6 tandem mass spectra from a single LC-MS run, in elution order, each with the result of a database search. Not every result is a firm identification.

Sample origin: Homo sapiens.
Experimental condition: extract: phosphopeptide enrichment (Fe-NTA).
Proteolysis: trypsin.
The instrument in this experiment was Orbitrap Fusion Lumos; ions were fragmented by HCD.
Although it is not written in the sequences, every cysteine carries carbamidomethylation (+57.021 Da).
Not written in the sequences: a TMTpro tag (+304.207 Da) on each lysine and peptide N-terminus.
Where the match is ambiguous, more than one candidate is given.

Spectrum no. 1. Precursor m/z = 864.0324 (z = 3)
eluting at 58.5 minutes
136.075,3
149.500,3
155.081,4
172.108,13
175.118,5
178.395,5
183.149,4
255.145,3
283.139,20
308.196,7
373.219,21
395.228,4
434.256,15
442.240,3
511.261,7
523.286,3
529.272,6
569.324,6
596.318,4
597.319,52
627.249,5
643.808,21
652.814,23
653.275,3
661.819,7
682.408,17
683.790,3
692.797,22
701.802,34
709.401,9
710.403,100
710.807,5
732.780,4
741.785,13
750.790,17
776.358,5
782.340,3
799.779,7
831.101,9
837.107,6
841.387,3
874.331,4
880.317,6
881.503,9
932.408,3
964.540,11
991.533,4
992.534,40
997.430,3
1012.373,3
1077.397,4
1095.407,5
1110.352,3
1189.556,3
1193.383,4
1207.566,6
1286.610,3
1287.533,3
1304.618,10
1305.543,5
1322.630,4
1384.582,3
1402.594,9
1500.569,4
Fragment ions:
m/z 136.075: immonium Y
m/z 155.081: internal PG
m/z 175.118: y_1
m/z 283.139: internal PGQ
m/z 308.196: internal PPL
m/z 373.219: y_3
m/z 395.228: internal PPLS
m/z 434.256: b_1
m/z 442.240: y_4-H3PO4
m/z 523.286: internal PPLSQ
m/z 529.272: y_5-H3PO4
m/z 569.324: a_2
m/z 597.319: b_2
m/z 627.249: y_5
m/z 682.408: a_3
m/z 710.403: b_3
m/z 750.790: y_13-H3PO4++
m/z 799.779: y_13++
m/z 964.540: a_6
m/z 992.534: b_6
m/z 1193.383: y_10-H3PO4
m/z 1500.569: y_13-H3PO4
Assignment: EYIPGQPPLSQS(+79.97)S(+79.97)DSS(+79.97)PTR
ID confidence: tentative
Competing matches: EYIPGQPPLS(+79.97)QSS(+79.97)DSS(+79.97)PTR - speculative; EYIPGQPPLS(+79.97)QS(+79.97)SDSS(+79.97)PTR - speculative

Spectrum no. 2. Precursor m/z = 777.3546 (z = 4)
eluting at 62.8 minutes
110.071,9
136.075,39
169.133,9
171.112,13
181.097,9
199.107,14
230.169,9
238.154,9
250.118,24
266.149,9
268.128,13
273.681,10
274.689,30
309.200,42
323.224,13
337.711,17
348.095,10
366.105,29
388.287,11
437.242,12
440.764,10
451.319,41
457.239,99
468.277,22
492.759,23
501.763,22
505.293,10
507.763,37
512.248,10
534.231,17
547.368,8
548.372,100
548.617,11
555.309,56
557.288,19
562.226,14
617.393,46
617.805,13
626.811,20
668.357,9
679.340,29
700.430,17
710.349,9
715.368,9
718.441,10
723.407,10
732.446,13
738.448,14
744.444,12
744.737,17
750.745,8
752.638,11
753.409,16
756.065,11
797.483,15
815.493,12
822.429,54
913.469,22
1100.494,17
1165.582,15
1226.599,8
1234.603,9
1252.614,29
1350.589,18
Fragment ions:
m/z 136.075: immonium Y
m/z 171.112: internal PT-CO
m/z 181.097: internal PT-H2O
m/z 199.107: internal PT
m/z 274.689: y_2++
m/z 309.200: y_3-H3PO4++
m/z 348.095: internal PTS(+79.97)-H2O
m/z 366.105: internal PTS(+79.97)
m/z 451.319: y_1
m/z 457.239: y_5++
m/z 468.277: b_1
m/z 507.763: y_6++
m/z 548.372: y_2
m/z 555.309: b_2
m/z 617.393: y_3-H3PO4
m/z 715.368: y_3
m/z 718.441: y_4-H3PO4
m/z 753.409: b_4
m/z 815.493: y_5-H3PO4
m/z 822.429: b_5-H3PO4
m/z 913.469: y_5
m/z 1100.494: b_7-H2O
m/z 1350.589: b_9-H3PO4
Assignment: YSPTS(+79.97)PTYS(+79.97)PTSPVYTPTS(+79.97)PK
ID confidence: tentative
Competing matches: YSPTS(+79.97)PT(+79.97)YSPTSPVYTPTS(+79.97)PK - speculative; YSPTS(+79.97)PTYSPTS(+79.97)PVYTPTS(+79.97)PK - speculative

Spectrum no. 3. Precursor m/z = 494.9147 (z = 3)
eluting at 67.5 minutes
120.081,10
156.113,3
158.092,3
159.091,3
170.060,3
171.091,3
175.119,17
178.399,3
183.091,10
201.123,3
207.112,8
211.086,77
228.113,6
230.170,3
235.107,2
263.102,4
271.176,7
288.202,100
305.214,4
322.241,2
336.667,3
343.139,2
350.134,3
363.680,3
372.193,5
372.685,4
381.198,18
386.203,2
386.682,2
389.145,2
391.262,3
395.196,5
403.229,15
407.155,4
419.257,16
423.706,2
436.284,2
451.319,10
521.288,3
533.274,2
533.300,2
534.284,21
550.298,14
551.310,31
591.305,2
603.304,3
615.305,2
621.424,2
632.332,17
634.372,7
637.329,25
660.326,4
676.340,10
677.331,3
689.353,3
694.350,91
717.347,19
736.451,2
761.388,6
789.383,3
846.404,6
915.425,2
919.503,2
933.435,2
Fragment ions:
m/z 120.081: immonium F
m/z 158.092: y_1-NH3
m/z 159.091: immonium W
m/z 175.119: y_1
m/z 207.112: internal SF-CO
m/z 235.107: internal SF
m/z 263.102: internal FD
m/z 271.176: y_2-NH3
m/z 288.202: y_2
m/z 305.214: intact tag
m/z 350.134: internal SFD
m/z 386.203: y_3-NH3
m/z 391.262: a_1
m/z 403.229: y_3
m/z 407.155: internal GSFD
m/z 419.257: b_1
m/z 533.274: y_4-NH3
m/z 534.284: b_2
m/z 550.298: y_4
m/z 603.304: b_3
m/z 637.329: y_5
m/z 676.340: y_6-H2O
m/z 694.350: y_6
m/z 761.388: a_4
m/z 789.383: b_4
m/z 846.404: b_5
m/z 915.425: b_6-H2O
m/z 933.435: b_6
Assignment: NDS(-18.01)WGSFDLR
ID confidence: good

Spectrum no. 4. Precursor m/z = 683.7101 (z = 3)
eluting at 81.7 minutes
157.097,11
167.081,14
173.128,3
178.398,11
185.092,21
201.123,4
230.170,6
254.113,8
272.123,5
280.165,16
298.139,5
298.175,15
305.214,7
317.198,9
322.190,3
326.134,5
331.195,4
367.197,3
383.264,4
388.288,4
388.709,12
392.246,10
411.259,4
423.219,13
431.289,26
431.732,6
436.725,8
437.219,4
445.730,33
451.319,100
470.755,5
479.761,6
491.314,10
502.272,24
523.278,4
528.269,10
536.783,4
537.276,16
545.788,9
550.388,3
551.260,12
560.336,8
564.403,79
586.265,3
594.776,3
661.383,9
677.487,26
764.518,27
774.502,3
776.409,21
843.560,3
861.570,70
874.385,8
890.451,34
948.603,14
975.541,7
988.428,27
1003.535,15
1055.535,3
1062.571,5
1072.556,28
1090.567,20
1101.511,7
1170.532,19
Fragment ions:
m/z 157.097: internal SP-CO
m/z 167.081: internal SP-H2O
m/z 173.128: internal LS-CO
m/z 185.092: internal SP
m/z 201.123: internal LS
m/z 254.113: internal SPS-H2O
m/z 272.123: internal SPS
m/z 280.165: internal LSP-H2O
m/z 298.175: internal LSP
m/z 305.214: intact tag
m/z 392.246: b_1
m/z 411.259: internal PSLL
m/z 431.289: y_5++
m/z 451.319: y_1
m/z 491.314: b_2
m/z 560.336: b_3-H3PO4
m/z 564.403: y_2
m/z 661.383: b_4-H3PO4
m/z 677.487: y_3
m/z 764.518: y_4
m/z 776.409: b_5-H3PO4
m/z 843.560: y_5-H2O
m/z 861.570: y_5
m/z 874.385: b_5
m/z 890.451: b_6-H3PO4
m/z 948.603: y_6
m/z 988.428: b_6
m/z 1003.535: b_7-H3PO4
m/z 1090.567: b_8-H3PO4
m/z 1101.511: b_7
m/z 1170.532: b_8-H2O
Assignment: SVS(+79.97)TDNLSPSLLK
ID confidence: good
Competing matches: SVST(+79.97)DNLSPSLLK - speculative

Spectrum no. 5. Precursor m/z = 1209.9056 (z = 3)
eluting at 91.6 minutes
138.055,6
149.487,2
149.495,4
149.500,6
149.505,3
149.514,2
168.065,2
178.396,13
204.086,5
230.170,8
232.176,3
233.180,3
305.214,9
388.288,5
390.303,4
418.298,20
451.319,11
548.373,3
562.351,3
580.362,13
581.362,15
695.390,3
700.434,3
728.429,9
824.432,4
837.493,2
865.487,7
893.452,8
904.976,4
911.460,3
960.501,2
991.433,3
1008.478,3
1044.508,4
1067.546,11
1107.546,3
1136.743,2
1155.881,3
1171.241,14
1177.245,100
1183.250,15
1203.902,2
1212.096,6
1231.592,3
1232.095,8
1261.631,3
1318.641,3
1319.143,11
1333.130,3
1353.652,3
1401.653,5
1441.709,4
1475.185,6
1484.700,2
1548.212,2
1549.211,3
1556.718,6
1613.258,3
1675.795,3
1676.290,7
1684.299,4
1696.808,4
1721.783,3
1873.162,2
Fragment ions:
m/z 305.214: intact tag
m/z 390.303: a_1
m/z 418.298: b_1
m/z 451.319: y_1
m/z 562.351: y_2-H2O
m/z 580.362: y_2
m/z 581.362: b_2
m/z 695.390: y_3
m/z 700.434: a_3
m/z 728.429: b_3
m/z 824.432: y_4
m/z 837.493: a_4
m/z 865.487: b_4
m/z 893.452: y_5-H3PO4
m/z 991.433: y_5
m/z 1008.478: y_6-H3PO4
m/z 1044.508: y_15-H3PO4++
m/z 1067.546: b_6
m/z 1107.546: y_7-H3PO4
m/z 1203.902: precursor-NH3+++
m/z 1231.592: y_18-H3PO4++
m/z 1232.095: y_18-H3PO4++ M+1
m/z 1318.641: b_19++
m/z 1319.143: b_19++ M+1
m/z 1441.709: b_9
m/z 1475.185: b_22-H3PO4++
m/z 1721.783: y_12-H3PO4
Assignment: LYFHSDTCLPLRPQEMEVDS(+79.97)EDEK at M+1
ID confidence: good

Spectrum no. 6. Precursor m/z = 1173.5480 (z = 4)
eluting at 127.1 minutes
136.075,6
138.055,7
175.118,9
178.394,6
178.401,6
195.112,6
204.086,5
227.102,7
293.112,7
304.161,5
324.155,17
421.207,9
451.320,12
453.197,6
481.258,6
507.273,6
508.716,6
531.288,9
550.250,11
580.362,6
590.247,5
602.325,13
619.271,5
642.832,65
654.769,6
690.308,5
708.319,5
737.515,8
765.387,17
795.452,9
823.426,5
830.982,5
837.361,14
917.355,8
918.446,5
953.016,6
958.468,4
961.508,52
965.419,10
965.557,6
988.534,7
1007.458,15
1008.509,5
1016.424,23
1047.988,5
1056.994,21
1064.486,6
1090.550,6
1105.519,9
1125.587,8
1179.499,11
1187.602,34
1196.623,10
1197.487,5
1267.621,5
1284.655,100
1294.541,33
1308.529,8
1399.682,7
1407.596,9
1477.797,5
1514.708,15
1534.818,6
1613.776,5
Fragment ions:
m/z 136.075: immonium Y
m/z 175.118: y_1
m/z 195.112: internal PP
m/z 227.102: internal PE
m/z 293.112: internal YE
m/z 304.161: y_2
m/z 324.155: internal PPE
m/z 421.207: internal PPPE
m/z 453.197: internal PPEE
m/z 481.258: y_8++
m/z 507.273: b_2
m/z 531.288: y_4
m/z 550.250: internal PPPEE
m/z 602.325: y_5
m/z 642.832: y_11++
m/z 765.387: y_6
m/z 917.355: b_5
m/z 918.446: b_6-H3PO4
m/z 958.468: b_14-H3PO4++
m/z 961.508: y_8
m/z 1007.458: b_14++
m/z 1016.424: b_6
m/z 1047.988: b_15-H2O++
m/z 1056.994: b_15++
m/z 1090.550: y_9
m/z 1105.519: b_16++
m/z 1187.602: y_10
m/z 1267.621: y_11-NH3
m/z 1284.655: y_11
m/z 1308.529: b_8
m/z 1399.682: y_12
m/z 1407.596: b_9
m/z 1514.708: y_13
m/z 1613.776: y_14
Assignment: SDS(+79.97)ENVYEVIQDLHVPPPEESAEQVDDPPEPVYANIER at M+1
ID confidence: good